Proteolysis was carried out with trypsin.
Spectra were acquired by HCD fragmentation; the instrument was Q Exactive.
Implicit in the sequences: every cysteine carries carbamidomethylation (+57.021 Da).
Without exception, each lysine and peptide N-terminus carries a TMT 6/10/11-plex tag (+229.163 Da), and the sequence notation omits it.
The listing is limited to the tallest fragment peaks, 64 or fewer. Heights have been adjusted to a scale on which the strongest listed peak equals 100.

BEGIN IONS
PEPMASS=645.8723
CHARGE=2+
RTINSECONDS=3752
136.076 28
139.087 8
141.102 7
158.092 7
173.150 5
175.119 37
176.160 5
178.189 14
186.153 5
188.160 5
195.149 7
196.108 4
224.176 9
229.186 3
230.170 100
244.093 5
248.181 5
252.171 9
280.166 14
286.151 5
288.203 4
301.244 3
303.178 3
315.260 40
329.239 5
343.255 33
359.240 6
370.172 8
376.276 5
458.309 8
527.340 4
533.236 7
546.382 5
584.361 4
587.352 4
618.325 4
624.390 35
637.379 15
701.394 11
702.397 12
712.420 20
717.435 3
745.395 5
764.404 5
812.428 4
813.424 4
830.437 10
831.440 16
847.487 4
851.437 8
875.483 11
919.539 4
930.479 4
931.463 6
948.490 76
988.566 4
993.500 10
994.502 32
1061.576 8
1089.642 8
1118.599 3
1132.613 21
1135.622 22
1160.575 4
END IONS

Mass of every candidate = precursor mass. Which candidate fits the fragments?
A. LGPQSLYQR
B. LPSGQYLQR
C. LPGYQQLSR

It's B: LPSGQYLQR.

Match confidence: confident
Fragment ions:
ion	m/z
y1	175.119
y2	303.178
y6	764.404
y7	851.437
y8	948.490
b1	343.255
b3	527.340
b4	584.361
b5	712.420
b6	875.483
b7	988.566
y1-NH3	158.092
y2-NH3	286.151
y8-H2O	930.479
y8-NH3	931.463
a1	315.260
a6	847.487
int. PSGQ	370.172
int. PSGQY	533.236
immonium Y	136.076
whole tag	230.170